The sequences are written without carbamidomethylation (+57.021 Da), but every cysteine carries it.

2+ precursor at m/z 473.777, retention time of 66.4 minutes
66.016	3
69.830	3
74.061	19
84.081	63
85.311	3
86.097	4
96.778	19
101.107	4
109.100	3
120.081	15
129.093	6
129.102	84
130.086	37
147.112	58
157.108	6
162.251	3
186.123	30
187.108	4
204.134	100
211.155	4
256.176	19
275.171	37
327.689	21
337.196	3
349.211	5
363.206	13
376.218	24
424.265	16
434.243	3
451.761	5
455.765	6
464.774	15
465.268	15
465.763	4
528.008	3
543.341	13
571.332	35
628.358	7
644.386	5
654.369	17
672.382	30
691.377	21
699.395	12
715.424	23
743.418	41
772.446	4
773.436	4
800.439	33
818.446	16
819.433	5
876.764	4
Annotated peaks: [(74.06, "T immonium"), (84.08, "K-NH3 immonium"), (101.11, "K immonium"), (120.08, "F immonium"), (129.10, "y1-H2O"), (130.09, "y1-NH3"), (147.11, "y1"), (186.12, "y2-H2O"), (187.11, "y2-NH3"), (204.13, "y2"), (256.18, "b2"), (275.17, "y3"), (327.69, "b6-H2O++"), (363.21, "b7-H2O++"), (376.22, "y4"), (424.27, "b4"), (464.77, "precursor-H2O++"), (543.34, "a5"), (571.33, "b5"), (644.39, "a6"), (654.37, "b6-H2O"), (672.38, "b6"), (691.38, "y7"), (715.42, "a7"), (743.42, "b7"), (772.45, "a8"), (800.44, "b8")]
Likeliest peptide: RVPAFTAGK
Estimated confidence: 0.99
Chemical formula: C43H71N13O11 | Monoisotopic mass: 945.5396 Da | Explained intensity: 84% | Cleavages seen: 6 of 8 | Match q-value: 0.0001 | Measured neutral mass: 945.539 Da

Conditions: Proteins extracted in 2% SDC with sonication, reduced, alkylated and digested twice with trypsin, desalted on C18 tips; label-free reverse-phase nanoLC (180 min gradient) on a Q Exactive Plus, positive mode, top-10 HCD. Experimental condition: organism: Synechococcus; treatment: cyanophage infection. Protease used: trypsin. Fragmentation technique: HCD.